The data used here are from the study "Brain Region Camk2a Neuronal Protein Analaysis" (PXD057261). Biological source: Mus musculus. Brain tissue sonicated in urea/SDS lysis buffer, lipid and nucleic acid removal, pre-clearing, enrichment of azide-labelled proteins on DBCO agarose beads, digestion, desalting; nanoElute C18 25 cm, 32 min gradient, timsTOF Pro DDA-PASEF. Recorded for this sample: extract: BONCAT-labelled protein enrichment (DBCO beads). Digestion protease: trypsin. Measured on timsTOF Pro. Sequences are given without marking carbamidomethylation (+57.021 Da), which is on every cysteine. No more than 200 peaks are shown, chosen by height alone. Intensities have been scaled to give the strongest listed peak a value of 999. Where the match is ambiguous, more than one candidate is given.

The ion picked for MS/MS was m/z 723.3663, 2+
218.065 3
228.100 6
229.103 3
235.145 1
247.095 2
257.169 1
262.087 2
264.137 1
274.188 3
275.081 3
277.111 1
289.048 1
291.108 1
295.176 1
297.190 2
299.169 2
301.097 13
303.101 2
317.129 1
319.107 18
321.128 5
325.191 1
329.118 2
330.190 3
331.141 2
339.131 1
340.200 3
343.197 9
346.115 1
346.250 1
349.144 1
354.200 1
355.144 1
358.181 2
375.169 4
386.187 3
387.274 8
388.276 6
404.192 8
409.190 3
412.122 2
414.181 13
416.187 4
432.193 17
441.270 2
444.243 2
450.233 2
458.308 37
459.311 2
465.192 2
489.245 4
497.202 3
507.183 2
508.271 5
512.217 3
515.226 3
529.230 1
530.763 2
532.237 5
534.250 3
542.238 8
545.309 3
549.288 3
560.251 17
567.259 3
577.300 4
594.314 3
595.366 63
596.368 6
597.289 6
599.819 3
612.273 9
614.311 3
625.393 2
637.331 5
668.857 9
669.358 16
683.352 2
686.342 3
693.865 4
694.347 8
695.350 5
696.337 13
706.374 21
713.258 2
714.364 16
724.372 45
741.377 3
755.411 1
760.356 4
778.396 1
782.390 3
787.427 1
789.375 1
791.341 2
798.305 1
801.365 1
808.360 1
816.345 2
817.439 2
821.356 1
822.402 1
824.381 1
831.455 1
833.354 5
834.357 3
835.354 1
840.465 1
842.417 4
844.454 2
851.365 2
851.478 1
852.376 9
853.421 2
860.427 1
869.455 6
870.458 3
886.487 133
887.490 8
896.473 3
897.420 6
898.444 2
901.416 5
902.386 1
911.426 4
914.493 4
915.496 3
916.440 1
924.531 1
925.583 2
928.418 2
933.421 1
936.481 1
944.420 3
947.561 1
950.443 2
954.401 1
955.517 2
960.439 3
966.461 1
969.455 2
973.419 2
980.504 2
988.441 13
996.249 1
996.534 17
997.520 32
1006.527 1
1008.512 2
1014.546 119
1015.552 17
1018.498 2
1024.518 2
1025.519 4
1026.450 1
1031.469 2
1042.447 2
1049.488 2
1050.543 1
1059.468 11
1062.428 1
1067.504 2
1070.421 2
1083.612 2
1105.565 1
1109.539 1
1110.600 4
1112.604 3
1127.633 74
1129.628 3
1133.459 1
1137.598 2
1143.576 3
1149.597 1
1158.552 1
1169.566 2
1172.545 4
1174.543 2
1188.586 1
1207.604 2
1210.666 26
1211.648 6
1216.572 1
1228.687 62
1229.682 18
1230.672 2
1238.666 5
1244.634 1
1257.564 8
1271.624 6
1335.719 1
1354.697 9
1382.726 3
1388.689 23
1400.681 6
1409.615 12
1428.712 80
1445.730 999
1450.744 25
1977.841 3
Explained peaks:
274.188 → y_2
387.274 → y_3
458.308 → y_4
595.366 → y_5
886.487 → y_7
1014.546 → y_8
1127.633 → y_9
1228.687 → y_10
319.107 → b_3
432.193 → b_4
560.251 → b_5
851.365 → b_7
988.441 → b_8
1059.468 → b_9
1172.545 → b_10
1271.624 → b_11
869.455 → y_7-NH3
997.520 → y_8-NH3
1110.600 → y_9-NH3
1210.666 → y_10-H2O
1211.648 → y_10-NH3
686.342 → y_11-NH3(2+)
301.097 → b_3-H2O
414.181 → b_4-H2O
542.238 → b_5-H2O
833.354 → b_7-H2O
1042.447 → b_9-NH3
291.108 → a_3
960.439 → a_8
1031.469 → a_9
714.364 → prec-H2O(2+)
1445.730 → prec
343.197 → internal-TLQ
375.169 → internal-CTL
459.311 → y_4 13C
596.368 → y_5 13C
834.357 → b_7-H2O 13C
835.354 → b_7-H2O 13C2
870.458 → y_7-NH3 13C
887.490 → y_7 13C
1015.552 → y_8 13C
1229.682 → y_10 13C
Best match: GCTLQYQHALVR - very strong
Formula: C62H100N20O18S
Theoretical neutral mass: 1444.7245 Da
Bond coverage: 9 of 11
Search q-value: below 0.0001
From protein: Transmembrane protein 132B (Tmem132b, F7BAB2)
Location: 563-574
Measured neutral mass: 1444.718 Da